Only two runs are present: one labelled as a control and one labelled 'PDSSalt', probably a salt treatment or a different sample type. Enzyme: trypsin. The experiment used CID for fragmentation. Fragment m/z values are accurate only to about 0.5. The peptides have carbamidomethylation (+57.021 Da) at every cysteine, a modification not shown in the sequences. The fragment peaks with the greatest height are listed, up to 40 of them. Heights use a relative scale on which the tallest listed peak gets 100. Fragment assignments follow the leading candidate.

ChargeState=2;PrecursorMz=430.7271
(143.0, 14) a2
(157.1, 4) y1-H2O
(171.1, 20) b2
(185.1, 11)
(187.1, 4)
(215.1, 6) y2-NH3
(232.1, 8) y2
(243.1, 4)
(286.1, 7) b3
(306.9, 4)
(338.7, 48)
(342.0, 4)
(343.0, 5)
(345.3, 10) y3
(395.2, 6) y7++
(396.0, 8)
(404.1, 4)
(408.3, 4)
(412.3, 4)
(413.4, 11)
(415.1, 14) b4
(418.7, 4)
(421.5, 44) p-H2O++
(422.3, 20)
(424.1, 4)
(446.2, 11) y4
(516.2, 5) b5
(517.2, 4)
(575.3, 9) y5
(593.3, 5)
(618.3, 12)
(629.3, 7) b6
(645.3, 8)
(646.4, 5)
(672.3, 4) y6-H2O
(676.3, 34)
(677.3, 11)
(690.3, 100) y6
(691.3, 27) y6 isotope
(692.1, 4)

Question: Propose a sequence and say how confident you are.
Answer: AVDETLGR, probability 0.99